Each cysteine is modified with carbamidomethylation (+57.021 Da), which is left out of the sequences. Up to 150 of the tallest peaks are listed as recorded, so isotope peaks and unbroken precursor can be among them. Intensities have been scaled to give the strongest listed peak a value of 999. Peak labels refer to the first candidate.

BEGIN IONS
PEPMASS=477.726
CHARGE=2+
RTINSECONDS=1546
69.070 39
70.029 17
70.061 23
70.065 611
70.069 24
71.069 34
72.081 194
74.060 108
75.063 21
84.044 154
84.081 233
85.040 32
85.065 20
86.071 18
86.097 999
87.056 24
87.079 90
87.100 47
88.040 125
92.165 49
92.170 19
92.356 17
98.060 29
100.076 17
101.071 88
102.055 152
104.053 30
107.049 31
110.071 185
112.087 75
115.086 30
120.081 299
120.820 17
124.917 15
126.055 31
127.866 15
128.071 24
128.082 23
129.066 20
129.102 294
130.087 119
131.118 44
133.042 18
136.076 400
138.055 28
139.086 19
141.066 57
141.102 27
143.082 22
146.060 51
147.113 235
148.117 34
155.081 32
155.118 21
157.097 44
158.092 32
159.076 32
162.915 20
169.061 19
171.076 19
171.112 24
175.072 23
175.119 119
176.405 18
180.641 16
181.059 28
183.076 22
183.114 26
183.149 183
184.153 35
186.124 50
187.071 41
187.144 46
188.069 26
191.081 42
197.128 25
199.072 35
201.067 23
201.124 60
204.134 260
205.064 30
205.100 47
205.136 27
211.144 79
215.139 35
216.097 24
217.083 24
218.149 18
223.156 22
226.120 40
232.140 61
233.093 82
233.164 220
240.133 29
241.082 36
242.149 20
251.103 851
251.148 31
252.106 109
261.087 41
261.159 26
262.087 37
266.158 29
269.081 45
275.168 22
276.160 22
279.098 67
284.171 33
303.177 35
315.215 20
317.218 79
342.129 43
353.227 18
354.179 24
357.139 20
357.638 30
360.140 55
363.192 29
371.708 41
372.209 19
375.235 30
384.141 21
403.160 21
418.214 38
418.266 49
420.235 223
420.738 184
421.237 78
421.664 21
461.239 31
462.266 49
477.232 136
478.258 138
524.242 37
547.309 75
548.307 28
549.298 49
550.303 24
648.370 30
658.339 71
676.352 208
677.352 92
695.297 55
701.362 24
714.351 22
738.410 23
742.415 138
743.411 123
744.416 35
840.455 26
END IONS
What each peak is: [(147.113, "y1 +K"), (204.134, "y2 +G"), (317.218, "y3 +I"), (418.266, "y4 +T"), (547.309, "y5 +E"), (676.352, "y6 +E"), (279.098, "b2 +DY"), (129.102, "y1-H2O"), (130.087, "y1-NH3"), (186.124, "y2-H2O"), (201.124, "y4-NH3^2"), (658.339, "y6-H2O"), (261.087, "b2-H2O"), (88.040, "a1"), (251.103, "a2"), (342.129, "internal EET-H2O"), (360.140, "internal EET"), (74.060, "immonium T"), (84.044, "immonium E-H2O"), (84.081, "immonium K-NH3"), (86.097, "immonium L/I"), (102.055, "immonium E"), (136.076, "immonium Y"), (75.063, "immonium T M+1"), (87.100, "immonium L/I M+1"), (148.117, "y1 M+1"), (205.136, "y2 M+1"), (252.106, "a2 M+1"), (677.352, "y6 M+1")]
Proposed sequence: DYEETIGK (prob. 0.99)
Mods: none; Chemical formula: C41H63N9O17; Bond coverage: 6 of 7; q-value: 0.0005; From protein: Alpha-aminoadipic semialdehyde dehydrogenase (Aldh7a1, Q9DBF1); Taxon: Mus musculus

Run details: Sample: Mus musculus. Recorded for this sample: material: brain tryptic digest; dose: 100 ng peptide injected. Protein cleavage by trypsin. The spectra come from Q Exactive, and fragmentation was by HCD.